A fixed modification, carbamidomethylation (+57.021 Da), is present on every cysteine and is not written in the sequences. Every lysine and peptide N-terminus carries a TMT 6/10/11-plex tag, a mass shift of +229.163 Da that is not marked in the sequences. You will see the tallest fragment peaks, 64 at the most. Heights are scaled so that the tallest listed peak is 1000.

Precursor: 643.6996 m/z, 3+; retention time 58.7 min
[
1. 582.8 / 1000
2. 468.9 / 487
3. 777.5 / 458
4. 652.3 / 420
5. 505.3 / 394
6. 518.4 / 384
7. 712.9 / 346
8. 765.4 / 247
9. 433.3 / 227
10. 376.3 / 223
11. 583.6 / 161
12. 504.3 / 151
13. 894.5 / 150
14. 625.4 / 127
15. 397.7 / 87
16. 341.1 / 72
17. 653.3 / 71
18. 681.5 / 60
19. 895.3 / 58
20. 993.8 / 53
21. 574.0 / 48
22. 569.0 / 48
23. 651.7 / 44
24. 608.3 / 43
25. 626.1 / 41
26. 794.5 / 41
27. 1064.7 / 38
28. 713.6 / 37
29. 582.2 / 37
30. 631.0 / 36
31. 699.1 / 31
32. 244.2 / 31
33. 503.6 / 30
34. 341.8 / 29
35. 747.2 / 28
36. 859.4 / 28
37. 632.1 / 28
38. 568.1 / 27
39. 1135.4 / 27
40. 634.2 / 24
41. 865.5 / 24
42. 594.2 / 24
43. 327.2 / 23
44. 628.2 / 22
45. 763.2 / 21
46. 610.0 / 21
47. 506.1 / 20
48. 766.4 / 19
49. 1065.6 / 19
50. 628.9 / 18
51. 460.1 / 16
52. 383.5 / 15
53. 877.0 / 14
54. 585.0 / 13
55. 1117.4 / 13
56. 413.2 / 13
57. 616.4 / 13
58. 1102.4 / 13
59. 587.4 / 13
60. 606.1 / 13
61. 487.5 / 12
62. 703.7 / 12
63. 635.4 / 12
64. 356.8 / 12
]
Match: EANHLAAVEIFEK (0.99)
Elemental formula: C82[13C]8H143N19[15N]2O25
Bonds covered: 9 of 12
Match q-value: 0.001
From protein: NEDD4-binding protein 2-like 2 (N4bp2, F8VQG7)
Residues: 1576-1588
Protein's organism: Mus musculus
Measured neutral mass: 1928.077 Da
Residues the ladder does not order: E1-H4
Fragment assignments: 341.1 b4^2, 376.3 y1, 397.7 b5^2, 433.3 b6^2, 468.9 b7^2, 505.3 y2, 506.1 y2 iso1, 518.4 b8^2, 582.8 b9^2, 625.4 y9^2, 652.3 y3, 712.9 b11^2, 765.4 y4, 766.4 y4 iso1, 777.5 b12^2, 794.5 b5, 865.5 b6, 894.5 y5, 895.3 y5 iso1, 1064.7 y7, 1065.6 y7 iso1

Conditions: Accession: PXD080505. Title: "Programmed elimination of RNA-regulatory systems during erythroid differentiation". The study covers Homo sapiens and Mus musculus. Sample conditions: material: sorted blood reticulocytes; method: TMT multiplexed, SPS-MS3 with FAIMS; fraction: BPRP fraction 03. enzyme=trypsin. Fragmentation | CID. The fragment scans are low resolution (about ±0.5 m/z).